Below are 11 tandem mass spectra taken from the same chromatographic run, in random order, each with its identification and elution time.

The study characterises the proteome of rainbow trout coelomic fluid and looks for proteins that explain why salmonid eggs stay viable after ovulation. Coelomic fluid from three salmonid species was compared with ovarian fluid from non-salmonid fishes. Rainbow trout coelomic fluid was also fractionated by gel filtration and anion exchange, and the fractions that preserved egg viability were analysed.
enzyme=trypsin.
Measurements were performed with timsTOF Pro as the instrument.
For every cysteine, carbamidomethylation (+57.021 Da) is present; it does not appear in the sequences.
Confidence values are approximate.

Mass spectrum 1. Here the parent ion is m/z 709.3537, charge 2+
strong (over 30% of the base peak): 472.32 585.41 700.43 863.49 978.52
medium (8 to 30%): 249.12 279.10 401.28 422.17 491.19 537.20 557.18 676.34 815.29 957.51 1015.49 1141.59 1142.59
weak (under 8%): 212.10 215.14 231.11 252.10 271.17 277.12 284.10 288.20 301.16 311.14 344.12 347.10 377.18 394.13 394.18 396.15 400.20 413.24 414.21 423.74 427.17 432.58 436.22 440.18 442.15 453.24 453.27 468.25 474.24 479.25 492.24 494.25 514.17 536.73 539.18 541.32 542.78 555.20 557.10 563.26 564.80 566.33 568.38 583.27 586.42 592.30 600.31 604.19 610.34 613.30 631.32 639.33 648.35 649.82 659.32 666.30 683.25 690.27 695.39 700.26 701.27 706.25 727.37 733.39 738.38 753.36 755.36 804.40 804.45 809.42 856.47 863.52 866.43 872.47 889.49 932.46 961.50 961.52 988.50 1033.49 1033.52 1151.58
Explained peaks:
288.20 y2 +IR
401.28 y3 +L
472.32 y4 +A
585.41 y5 +I
700.43 y6 +D
863.49 y7 +Y
978.52 y8 +D
1141.59 y9 +Y
277.12 b2 +EF
440.18 b3 +Y
555.20 b4 +D
271.17 y2-NH3
568.38 y5-NH3
423.74 y7-NH3(2+)
961.50 y8-NH3
422.17 b3-H2O
537.20 b4-H2O
700.26 b5-H2O
815.29 b6-H2O
249.12 a2
279.10 int. YD
413.24 int. DIAL
557.18 int. YDYD
1142.59 y9 M+1
Assignment: EFYDYDIALIR
Match probability: 0.99
Competing matches: n/a
RT (min): 77.7

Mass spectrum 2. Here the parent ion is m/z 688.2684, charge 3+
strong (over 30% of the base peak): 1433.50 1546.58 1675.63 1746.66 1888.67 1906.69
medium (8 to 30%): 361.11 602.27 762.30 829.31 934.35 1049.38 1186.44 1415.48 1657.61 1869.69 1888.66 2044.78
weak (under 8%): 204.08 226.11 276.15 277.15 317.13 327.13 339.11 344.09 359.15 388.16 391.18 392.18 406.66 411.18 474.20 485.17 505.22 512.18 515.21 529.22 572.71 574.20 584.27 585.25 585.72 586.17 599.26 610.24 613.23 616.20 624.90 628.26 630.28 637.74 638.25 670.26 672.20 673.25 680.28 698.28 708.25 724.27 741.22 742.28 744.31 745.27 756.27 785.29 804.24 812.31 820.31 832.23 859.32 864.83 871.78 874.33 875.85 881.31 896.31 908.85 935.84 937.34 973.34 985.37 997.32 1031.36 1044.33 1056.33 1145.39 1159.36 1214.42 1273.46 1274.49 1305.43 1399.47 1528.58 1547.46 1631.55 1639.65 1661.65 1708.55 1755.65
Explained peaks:
276.15 y2 +EK
391.18 y3 +D
505.22 y4 +N
602.27 y5 +P
762.30 y6 +C
934.35 y8 +GD
1049.38 y9 +D
1186.44 y10 +H
1273.46 y11 +S
1433.50 y12 +C
1546.58 y13 +L
1675.63 y14 +E
1746.66 y15 +A
1906.69 y16 +C
317.13 b3 +GVC
388.16 b4 +A
630.28 b6 +EL
585.25 y5-NH3
745.27 y6-NH3
859.32 y7-H2O
1415.48 y12-H2O
708.25 y12-H2O(2+)
1528.58 y13-H2O
1657.61 y14-H2O
829.31 y14-H2O(2+)
864.83 y15-H2O(2+)
1888.67 y16-H2O
327.13 int. PND
361.11 int. CAE
474.20 int. CAEL
Assignment: GVCAELCSHDGDCPNDEK
Match probability: 0.99
Competing matches: n/a
RT (min): 23.6

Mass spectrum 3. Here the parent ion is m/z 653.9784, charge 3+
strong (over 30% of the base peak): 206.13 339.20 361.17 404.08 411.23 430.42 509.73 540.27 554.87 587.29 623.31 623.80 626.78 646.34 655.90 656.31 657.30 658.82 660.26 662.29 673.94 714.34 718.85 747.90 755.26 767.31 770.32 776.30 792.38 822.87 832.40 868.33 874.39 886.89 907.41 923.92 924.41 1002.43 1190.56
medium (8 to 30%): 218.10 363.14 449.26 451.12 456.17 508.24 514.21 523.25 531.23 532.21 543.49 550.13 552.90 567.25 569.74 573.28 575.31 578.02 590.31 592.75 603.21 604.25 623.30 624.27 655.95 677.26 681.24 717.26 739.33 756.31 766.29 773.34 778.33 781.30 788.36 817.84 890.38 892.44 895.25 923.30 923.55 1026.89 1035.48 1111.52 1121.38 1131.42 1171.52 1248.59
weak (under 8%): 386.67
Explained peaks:
411.23 y3 +TYK
656.31 y5 +MN
907.41 y7 +HN
1035.48 y8 +Q
623.31 y10(2+) +PL
658.82 y11(2+) +A
923.92 y16(2+)
1190.56 b11
508.24 y4-NH3
890.38 y7-NH3
509.73 y8-NH3(2+)
714.34 y12-H2O(2+)
822.87 y14-NH3(2+)
886.89 y15-NH3(2+)
590.31 int. PLQHN
Assignment: LGQSEEAPLQHNMNTYK
Match probability: 0.99
Competing matches: n/a
RT (min): 32.1

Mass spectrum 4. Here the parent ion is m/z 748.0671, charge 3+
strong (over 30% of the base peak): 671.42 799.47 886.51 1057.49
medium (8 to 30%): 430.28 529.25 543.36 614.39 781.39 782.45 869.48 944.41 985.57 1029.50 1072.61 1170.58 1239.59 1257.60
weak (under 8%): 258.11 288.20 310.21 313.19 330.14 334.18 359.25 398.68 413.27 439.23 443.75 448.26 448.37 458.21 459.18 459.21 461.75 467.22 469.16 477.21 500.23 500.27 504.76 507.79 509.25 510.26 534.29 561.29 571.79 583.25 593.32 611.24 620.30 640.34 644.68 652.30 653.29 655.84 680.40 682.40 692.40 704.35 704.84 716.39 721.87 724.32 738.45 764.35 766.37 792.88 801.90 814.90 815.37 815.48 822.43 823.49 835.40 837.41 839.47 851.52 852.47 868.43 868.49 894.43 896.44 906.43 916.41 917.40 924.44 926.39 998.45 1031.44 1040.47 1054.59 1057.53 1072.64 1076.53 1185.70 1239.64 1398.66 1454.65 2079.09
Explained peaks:
359.25 y3 +ALR
430.28 y4 +A
543.36 y5 +I
614.39 y6 +A
671.42 y7 +G
799.47 y8 +Q
886.51 y9 +S
443.75 y9(2+)
985.57 y10 +V
1072.61 y11 +S
1185.70 y12 +L
2079.09 y21
334.18 b3 +YGL
815.37 b8
944.41 b9 +E
1057.49 b10 +L
529.25 b10(2+)
1170.58 b11 +L
1257.60 b12 +S
814.90 b16(2+)
782.45 y8-NH3
868.49 y9-H2O
869.48 y9-NH3
1054.59 y11-H2O
926.39 b9-H2O
1239.59 b12-H2O
620.30 b12-H2O(2+)
916.41 a9
1029.50 a10
258.11 int. AAD
313.19 int. GLAA
Assignment: YGLAADHSELLSVSQGAIAALR
Match probability: 0.99
Competing matches: n/a
RT (min): 79.0

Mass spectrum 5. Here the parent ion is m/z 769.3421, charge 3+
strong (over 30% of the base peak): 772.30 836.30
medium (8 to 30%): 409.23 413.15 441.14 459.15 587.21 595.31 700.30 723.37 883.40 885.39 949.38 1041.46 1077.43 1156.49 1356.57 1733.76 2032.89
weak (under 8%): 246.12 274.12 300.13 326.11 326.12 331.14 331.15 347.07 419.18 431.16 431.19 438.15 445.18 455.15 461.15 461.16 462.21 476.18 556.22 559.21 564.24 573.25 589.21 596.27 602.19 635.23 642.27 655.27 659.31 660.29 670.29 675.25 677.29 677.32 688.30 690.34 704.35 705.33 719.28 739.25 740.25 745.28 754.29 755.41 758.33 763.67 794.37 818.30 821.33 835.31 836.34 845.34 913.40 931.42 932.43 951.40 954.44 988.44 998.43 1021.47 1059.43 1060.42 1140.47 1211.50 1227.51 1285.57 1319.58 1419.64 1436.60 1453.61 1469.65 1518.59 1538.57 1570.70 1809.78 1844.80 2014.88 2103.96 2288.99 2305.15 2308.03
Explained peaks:
409.23 y3 +PHR
595.31 y4 +W
723.37 y5 +Q
883.40 y6 +C
954.44 y7 +A
1041.46 y8 +S
1156.49 y9 +D
1356.57 y11 +AE
1469.65 y12 +L
1570.70 y13 +T
1733.76 y14 +Y
931.42 y15(2+) +Q
988.44 y16(2+) +N
2032.89 y17 +G
274.12 b2 +CL
331.14 b3 +G
445.18 b4 +N
573.25 b5 +Q
1021.47 b9
1844.80 y15-NH3
2014.88 y17-H2O
556.22 b5-NH3
719.28 b6-NH3
932.43 b8-H2O
246.12 a2
763.67 precursor-NH3(3+)
300.13 int. GNQ
Assignment: CLGNQYTLAEDSACQWPHR
Match probability: 0.99
Competing matches: n/a
RT (min): 52.8

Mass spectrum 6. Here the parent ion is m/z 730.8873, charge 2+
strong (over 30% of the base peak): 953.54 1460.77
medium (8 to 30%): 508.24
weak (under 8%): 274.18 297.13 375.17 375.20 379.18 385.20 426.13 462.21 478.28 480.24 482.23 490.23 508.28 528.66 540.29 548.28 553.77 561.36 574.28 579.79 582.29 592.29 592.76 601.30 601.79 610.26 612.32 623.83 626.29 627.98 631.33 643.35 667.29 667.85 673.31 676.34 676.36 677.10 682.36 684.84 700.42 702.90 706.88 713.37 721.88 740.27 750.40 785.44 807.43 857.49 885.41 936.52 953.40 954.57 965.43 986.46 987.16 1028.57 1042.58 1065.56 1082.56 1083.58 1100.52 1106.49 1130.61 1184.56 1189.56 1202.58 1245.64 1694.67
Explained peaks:
561.36 y5
785.44 y7 +SH
953.54 y9 +PA
1082.56 y10 +E
1245.64 y11 +Y
508.24 b4
676.34 b6 +PA
1100.52 b10
601.30 b11(2+) +T
936.52 y9-NH3
1065.56 y10-NH3
490.23 b4-H2O
1184.56 b11-NH3
592.29 b11-H2O(2+)
480.24 a4
721.88 precursor-H2O(2+)
1460.77 precursor
Assignment: SKYEPASHSLTIK
Match probability: 0.99
Competing matches: n/a
RT (min): 16.7

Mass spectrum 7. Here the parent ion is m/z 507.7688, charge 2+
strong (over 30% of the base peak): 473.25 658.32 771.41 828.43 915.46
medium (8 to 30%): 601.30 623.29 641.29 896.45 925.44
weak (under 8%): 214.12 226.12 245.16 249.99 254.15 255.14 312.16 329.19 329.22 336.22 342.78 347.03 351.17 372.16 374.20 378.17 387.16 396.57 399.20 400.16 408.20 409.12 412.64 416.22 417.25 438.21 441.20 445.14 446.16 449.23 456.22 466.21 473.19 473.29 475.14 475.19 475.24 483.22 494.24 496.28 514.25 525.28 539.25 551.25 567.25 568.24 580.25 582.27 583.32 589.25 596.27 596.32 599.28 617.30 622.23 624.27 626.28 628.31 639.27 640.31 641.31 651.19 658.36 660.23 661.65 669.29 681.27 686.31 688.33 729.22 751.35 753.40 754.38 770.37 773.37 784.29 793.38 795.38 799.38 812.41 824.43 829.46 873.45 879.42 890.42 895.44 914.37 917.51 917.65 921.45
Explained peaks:
329.19 y3 +GPR
473.25 y5 +GS
601.30 y6 +Q
658.32 y7 +G
771.41 y8 +L
828.43 y9 +G
915.46 y10 +S
255.14 y2-NH3
399.20 y4-NH3
456.22 y5-NH3
640.31 y7-H2O
641.29 y7-NH3
753.40 y8-H2O
754.38 y8-NH3
449.23 y10-H2O(2+)
226.12 b3-H2O
Assignment: VSGLGQGSGPR
Match probability: 0.99
Competing matches: n/a
RT (min): 8.8

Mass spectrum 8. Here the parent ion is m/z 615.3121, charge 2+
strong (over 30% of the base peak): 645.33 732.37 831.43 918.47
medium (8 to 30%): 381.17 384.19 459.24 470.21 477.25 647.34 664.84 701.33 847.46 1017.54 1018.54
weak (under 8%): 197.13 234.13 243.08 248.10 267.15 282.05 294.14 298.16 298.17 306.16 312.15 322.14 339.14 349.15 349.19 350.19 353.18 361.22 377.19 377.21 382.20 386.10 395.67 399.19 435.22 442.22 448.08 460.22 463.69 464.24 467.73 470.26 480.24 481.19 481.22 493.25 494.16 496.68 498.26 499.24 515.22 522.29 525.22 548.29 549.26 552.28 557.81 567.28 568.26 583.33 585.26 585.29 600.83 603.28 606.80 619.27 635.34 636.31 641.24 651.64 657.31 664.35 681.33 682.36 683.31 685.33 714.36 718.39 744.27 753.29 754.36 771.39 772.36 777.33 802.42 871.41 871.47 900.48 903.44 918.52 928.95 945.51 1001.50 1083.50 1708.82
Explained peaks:
349.19 y3 +MAK
477.25 y4 +Q
548.29 y5 +A
645.33 y6 +P
732.37 y7 +S
831.43 y8 +V
918.47 y9 +S
1017.54 y10 +V
312.15 b3 +DPV
399.19 b4 +S
498.26 b5 +V
585.29 b6 +S
1083.50 b11
459.24 y4-H2O
460.22 y4-NH3
714.36 y7-H2O
294.14 b3-H2O
381.17 b4-H2O
480.24 b5-H2O
567.28 b6-H2O
470.26 a5
606.80 precursor-NH3(2+)
197.13 int. PV
384.19 int. SPAQ
1018.54 y10 M+1
Assignment: DPVSVSPAQMAK
Match probability: 0.99
Competing matches: n/a
RT (min): 36.7

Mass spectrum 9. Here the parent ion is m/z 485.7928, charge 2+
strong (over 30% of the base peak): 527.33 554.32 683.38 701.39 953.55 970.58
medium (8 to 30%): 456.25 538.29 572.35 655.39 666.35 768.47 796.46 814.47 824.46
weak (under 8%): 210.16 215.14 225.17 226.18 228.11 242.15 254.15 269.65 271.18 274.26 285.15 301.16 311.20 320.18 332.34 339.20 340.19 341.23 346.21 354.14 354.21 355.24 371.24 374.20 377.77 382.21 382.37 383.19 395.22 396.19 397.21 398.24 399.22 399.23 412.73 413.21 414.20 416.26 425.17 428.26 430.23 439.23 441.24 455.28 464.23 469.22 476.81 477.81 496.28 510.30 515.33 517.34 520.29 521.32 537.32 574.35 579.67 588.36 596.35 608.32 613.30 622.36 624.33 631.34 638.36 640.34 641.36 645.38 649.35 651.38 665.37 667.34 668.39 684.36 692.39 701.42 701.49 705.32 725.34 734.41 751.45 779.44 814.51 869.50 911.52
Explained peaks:
416.26 y3 +QIR
515.33 y4 +V
572.35 y5 +G
701.39 y6 +E
814.47 y7 +I
399.23 b3 +RIE
456.25 b4 +G
683.38 b6 +VQ
796.46 b7 +I
271.18 y2-NH3
684.36 y6-NH3
399.22 y7-NH3(2+)
382.21 b3-NH3
439.23 b4-NH3
538.29 b5-NH3
269.65 b5-NH3(2+)
665.37 b6-H2O
666.35 b6-NH3
779.44 b7-NH3
371.24 a3
428.26 a4
655.39 a6
768.47 a7
970.58 precursor
285.15 int. GVQ
398.24 int. GVQI
414.20 int. EGVQ
Assignment: RIEGVQIR
Match probability: 0.99
Competing matches: n/a
RT (min): 14.5

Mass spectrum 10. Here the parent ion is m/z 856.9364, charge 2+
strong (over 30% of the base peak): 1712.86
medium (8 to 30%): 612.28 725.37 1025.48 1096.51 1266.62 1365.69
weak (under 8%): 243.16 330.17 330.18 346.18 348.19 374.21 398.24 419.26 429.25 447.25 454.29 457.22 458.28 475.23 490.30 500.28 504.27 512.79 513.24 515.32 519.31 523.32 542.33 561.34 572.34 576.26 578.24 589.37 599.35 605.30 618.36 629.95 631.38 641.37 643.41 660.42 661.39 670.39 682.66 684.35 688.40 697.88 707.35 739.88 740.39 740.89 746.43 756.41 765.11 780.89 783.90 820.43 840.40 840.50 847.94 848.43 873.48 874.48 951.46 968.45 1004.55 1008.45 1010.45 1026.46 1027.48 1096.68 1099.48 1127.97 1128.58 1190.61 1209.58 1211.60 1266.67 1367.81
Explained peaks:
346.18 y3 +GNR
475.23 y4 +E
612.28 y5 +H
725.37 y6 +L
840.40 y7 +D
968.45 y8 +Q
1025.48 y9 +G
513.24 y9(2+)
1096.51 y10 +A
1209.58 y11 +I
605.30 y11(2+)
1266.62 y12 +G
1365.69 y13 +V
739.88 y14(2+) +L
348.19 b3 +FSL
447.25 b4 +V
504.27 b5 +G
688.40 b7 +IA
873.48 b9 +GQ
684.35 b13(2+)
457.22 y4-H2O
707.35 y6-H2O
1008.45 y9-NH3
330.18 b3-H2O
429.25 b4-H2O
599.35 b6-H2O
670.39 b7-H2O
419.26 a4
847.94 precursor-H2O(2+)
848.43 precursor-NH3(2+)
1712.86 precursor
Assignment: FSLVGIAGQDLHEGNR
Match probability: 0.99
Competing matches: n/a
RT (min): 60.1

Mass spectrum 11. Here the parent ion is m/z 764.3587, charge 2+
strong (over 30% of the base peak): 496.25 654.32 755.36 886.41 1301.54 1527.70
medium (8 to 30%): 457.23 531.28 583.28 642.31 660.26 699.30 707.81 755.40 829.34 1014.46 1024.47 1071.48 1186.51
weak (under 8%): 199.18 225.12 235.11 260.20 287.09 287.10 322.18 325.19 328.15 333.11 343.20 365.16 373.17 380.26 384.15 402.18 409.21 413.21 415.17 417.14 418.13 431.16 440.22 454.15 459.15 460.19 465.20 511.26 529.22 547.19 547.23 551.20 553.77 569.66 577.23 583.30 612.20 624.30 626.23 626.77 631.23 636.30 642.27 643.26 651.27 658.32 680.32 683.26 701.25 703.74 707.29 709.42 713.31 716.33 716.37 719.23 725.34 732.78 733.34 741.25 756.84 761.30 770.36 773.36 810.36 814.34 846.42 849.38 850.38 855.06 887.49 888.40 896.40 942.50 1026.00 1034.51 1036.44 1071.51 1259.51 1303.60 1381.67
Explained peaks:
322.18 y2 +FR
409.21 y3 +S
496.25 y4 +S
583.28 y5 +S
654.32 y6 +A
755.36 y7 +T
886.41 y8 +M
1014.46 y9 +Q
1071.48 y10 +G
1186.51 y11 +D
1301.54 y12 +D
651.27 y12(2+)
707.81 y13(2+) +I
457.23 b4
642.31 b6 +GQ
636.30 y6-H2O
642.27 y12-H2O(2+)
699.30 y13-NH3(2+)
624.30 b6-H2O
199.18 a2
1527.70 precursor
235.11 int. SF
Assignment: LIDDGQMTASSSFR
Match probability: 0.99
Competing matches: n/a
RT (min): 45.7